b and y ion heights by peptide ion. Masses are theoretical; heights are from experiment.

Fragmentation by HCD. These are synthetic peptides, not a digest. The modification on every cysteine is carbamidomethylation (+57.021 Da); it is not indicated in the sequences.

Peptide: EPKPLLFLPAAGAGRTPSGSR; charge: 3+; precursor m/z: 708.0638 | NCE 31
175.119:53 "y1"
227.103:13 "b2"
319.172:27 "y3"
355.198:53 "b3"
503.257:27 "y5"
592.810:307 "y13++"
604.305:13 "y6"
649.352:187 "y14++"
722.886:427 "y15++"
779.428:373 "y16++"
835.970:120 "y17++"
884.497:1000 "y18++"
948.544:67 "y19++"
1184.613:40 "y13"

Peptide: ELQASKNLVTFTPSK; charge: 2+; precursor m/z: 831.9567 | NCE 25
331.198:1000 "y3"
371.193:143 "b3"
432.245:286 "y4"
680.361:286 "y6"
710.893:428 "y13++"
767.435:143 "y14++"
983.552:143 "b9"
1006.557:286 "y9"
1221.684:286 "y11"
1292.721:143 "y12"
1332.716:286 "b12"

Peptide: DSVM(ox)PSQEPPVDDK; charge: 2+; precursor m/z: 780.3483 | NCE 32
147.113:40 "y1"
203.066:60 "b2"
262.140:130 "y2"
302.135:340 "b3"
377.167:130 "y3"
449.170:180 "b4"
476.235:20 "y4"
556.267:80 "y10++"
573.288:110 "y5"
629.785:80 "y11++"
670.341:1000 "y6"
799.383:70 "y7"
890.356:20 "b8"
927.442:20 "y8"
1014.474:70 "y9"
1111.527:570 "y10"
1258.562:30 "y11"

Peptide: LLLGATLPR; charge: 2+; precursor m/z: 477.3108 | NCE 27
227.175:600 "b2"
272.172:50 "y2"
340.259:40 "b3"
364.227:120 "y7++"
385.256:40 "y3"
397.281:10 "b4"
420.769:20 "y8++"
468.318:20 "b5"
486.303:150 "y4"
557.341:120 "y5"
614.362:750 "y6"
727.446:1000 "y7"
840.530:60 "y8"

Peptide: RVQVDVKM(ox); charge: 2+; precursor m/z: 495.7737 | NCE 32
166.053:400 "y1"
294.148:120 "y2"
384.235:50 "b3"
393.217:90 "y3"
483.304:50 "b4"
598.331:1000 "b5"
697.399:390 "b6"
825.494:290 "b7"

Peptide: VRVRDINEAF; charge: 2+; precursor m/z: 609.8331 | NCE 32
166.086:412 "y1"
237.123:177 "y2"
256.177:118 "b2"
313.690:1000 "b5++"
427.254:118 "b7++"
491.775:941 "b8++"
527.294:412 "b9++"
593.293:59 "y5"
626.373:294 "b5"
963.489:177 "y8"

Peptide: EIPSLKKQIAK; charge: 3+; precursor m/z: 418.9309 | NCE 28
147.113:50 "y1"
218.150:40 "y2"
243.134:40 "b2"
331.234:20 "y3"
358.245:20 "y6++"
414.787:50 "y7++"
458.303:270 "y8++"
459.293:40 "y4"
506.829:1000 "y9++"
587.388:60 "y5"
715.482:50 "y6"
828.567:40 "y7"
915.599:50 "y8"

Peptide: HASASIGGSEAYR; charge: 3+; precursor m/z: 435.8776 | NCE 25
175.119:80 "y1"
209.103:150 "b2"
227.606:10 "b5++"
269.635:10 "y4++"
284.148:50 "b6++"
296.135:40 "b3"
312.659:110 "b7++"
313.151:120 "y5++"
338.182:150 "y2"
341.169:30 "b8++"
341.661:30 "y6++"
367.172:100 "b4"
370.172:30 "y7++"
384.685:20 "b9++"
409.219:520 "y3"
426.714:20 "y8++"
454.204:1000 "b5"
538.262:350 "y4"
567.289:150 "b6"
624.310:90 "b7"
625.294:210 "y5"
681.331:90 "b8"
682.315:330 "y6"
739.337:810 "y7"
768.363:20 "b9"

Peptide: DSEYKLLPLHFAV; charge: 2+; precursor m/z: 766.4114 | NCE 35
118.086:49 "y1"
189.123:148 "y2"
203.066:296 "b2"
332.109:926 "b3"
336.192:123 "y3"
425.221:25 "b7++"
473.251:654 "y4"
473.748:123 "b8++"
495.172:296 "b4"
519.329:37 "y9++"
530.290:12 "b9++"
586.335:49 "y5"
598.819:889 "b10++"
600.861:49 "y10++"
623.267:123 "b5"
665.382:74 "y11++"
672.353:210 "b11++"
683.388:716 "y6"
707.872:99 "b12++"
708.898:12 "y12++"
736.351:617 "b6"
796.472:235 "y7"
849.435:617 "b7"
909.556:148 "y8"
946.488:210 "b8"
1037.651:161 "y9"
1059.572:1000 "b9"
1196.631:99 "b10"
1200.714:62 "y10"

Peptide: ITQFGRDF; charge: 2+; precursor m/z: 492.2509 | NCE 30
166.086:40 "y1"
215.139:340 "b2"
343.198:50 "b3"
385.185:70 "y6++"
435.709:80 "y7++"
437.214:60 "y3"
494.236:430 "y4"
641.304:950 "y5"
769.363:1000 "y6"
870.410:820 "y7"

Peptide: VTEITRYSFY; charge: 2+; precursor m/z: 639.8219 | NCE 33
182.081:480 "y1"
201.123:350 "b2"
329.150:180 "y2"
330.166:90 "b3"
443.250:10 "b4"
579.245:10 "y4"
700.399:110 "b6"
735.346:150 "y5"
836.394:640 "y6"
863.462:40 "b7"
949.478:730 "y7"
950.494:470 "b8"
1078.520:1000 "y8"
1097.563:160 "b9"
1179.568:370 "y9"

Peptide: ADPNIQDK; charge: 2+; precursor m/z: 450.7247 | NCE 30
147.113:50 "y1"
187.071:180 "b2"
262.140:50 "y2"
357.693:1000 "y6++"
390.198:70 "y3"
415.206:10 "y7++"
503.282:130 "y4"
617.325:230 "y5"
714.378:480 "y6"
829.405:10 "y7"